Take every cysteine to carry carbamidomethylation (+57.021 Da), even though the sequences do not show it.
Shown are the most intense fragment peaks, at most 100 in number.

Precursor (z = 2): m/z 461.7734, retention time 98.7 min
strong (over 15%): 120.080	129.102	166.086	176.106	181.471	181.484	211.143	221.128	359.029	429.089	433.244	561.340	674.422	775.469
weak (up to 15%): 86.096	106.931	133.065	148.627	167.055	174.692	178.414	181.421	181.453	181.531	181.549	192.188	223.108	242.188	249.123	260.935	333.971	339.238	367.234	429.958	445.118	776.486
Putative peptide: FTIKPLGF (99%)
Formula: C47H71N9O10; Theoretical neutral mass: 921.5324 Da; Precursor error: -0.2 ppm; Matched intensity: 51%; Bonds covered: 6 of 7; Protein match: Putative phospholipase B-like 2 (PLBD2, Q8NHP8); Observed mass: 921.532 Da; Order not fixed by the main ion series: P5-L6
Matched peaks: {"imm. L/I": 86.10, "imm. F": 120.08, "y1": 166.09, "PL internal": 211.14, "a2": 221.13, "y2": 223.11, "IK internal": 242.19, "b2": 249.12, "IKP internal": 339.24, "y4": 433.24, "y5": 561.34, "y6": 674.42, "y7": 775.47}

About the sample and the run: In terms of species, the sample is from Homo sapiens. Sample conditions: strain: HEK293T; material: cells; genotype: overexpression of FLAG-tagged LARS; extract: anti-FLAG affinity purification, in-gel digest of LARS band. Proteins were digested with trypsin. Data acquired on Orbitrap Eclipse.